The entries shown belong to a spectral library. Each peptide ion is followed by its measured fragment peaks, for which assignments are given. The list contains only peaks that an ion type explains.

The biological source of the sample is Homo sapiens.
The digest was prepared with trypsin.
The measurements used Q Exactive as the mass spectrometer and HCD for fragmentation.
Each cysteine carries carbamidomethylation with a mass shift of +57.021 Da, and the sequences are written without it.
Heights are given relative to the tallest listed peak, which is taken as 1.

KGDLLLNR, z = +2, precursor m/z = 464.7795
> 112.086|0.177 "imm R-NH3"
> 158.092|0.316 "y1-NH3"
> 169.096|0.140 "b2-NH3"
> 175.118|1.000 "y1"
> 186.125|0.092 "b2"
> 272.134|0.168 "y2-NH3"
> 284.124|0.122 "b3-NH3"
> 286.139|0.228 "internal GDL"
> 301.152|0.123 "b3"
> 402.245|0.234 "y3"
> 455.774|0.083 "precursor-H2O(2+)"
> 456.268|0.336 "precursor-NH3(2+)"
> 515.329|0.255 "y4"
> 628.413|0.497 "y5"
> 743.439|0.241 "y6"
> 800.455|0.854 "y7"
Posterior probability: 99%

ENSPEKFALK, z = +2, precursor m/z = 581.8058
> 120.080|0.173 "imm F"
> 129.102|1.000 "y1-H2O"
> 130.086|0.782 "y1-NH3"
> 147.112|0.901 "y1"
> 226.082|0.370 "b2-H2O"
> 227.066|0.235 "b2-NH3"
> 244.092|0.191 "b2"
> 260.196|0.113 "y2"
> 314.096|0.151 "b3-NH3"
> 416.749|0.128 "y7(2+)"
> 460.267|0.113 "y8(2+)"
> 478.302|0.114 "y4"
> 572.810|0.896 "precursor-H2O(2+)"
> 832.495|0.261 "y7"
> 919.525|0.122 "y8"
Posterior probability: 99%